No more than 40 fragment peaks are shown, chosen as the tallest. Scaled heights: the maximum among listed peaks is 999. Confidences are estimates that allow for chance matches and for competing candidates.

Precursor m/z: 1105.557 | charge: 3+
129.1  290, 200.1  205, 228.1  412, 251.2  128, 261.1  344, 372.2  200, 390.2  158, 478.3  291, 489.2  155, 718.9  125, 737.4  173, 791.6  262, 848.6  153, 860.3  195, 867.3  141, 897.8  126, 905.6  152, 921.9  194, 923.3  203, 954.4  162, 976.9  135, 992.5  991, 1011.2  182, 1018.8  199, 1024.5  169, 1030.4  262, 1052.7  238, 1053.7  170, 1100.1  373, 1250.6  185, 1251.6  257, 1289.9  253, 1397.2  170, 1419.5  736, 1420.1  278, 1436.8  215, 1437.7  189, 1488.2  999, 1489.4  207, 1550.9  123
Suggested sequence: NIIHGSDSVESANKEIALWFKDEELVENK
Certainty: strong
Modified residues: none | Calculated mass: 3313.6467 Da | Measured neutral mass: 3313.649 Da | Residues the ladder does not order: N1-I2, G5-D7, S8-V9, S11-E15, I16-L18, F20-L25, N28-K29
Assigned peaks: 261.1 -> y2, 390.2 -> y3, 489.2 -> y4, 1250.6 -> y10, 1436.8 -> y11, 718.9 -> y11++, 867.3 -> y14++, 1289.9 -> y22++, 1419.5 -> y25++, 1488.2 -> y26++, 992.5 -> y26+++, 228.1 -> b2, 478.3 -> b4, 737.4 -> b7, 923.3 -> b9, 1052.7 -> b10, 791.6 -> b15++, 129.1 -> y1-H2O, 372.2 -> y3-H2O, 200.1 -> a2, 860.3 -> y7 or y22+++, 1053.7 -> b10 M+1, 1437.7 -> y11 M+1

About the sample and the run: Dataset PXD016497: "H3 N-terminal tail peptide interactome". Sample: Xenopus laevis. Conditions of this sample: material: egg extract; extract: biotinylated H3.3 N-terminal tail peptide pull-down, streptavidin beads. Digestion was done with trypsin. MS/MS on Orbitrap Fusion, fragmentation by HCD. Fragment m/z values are accurate only to about 0.5.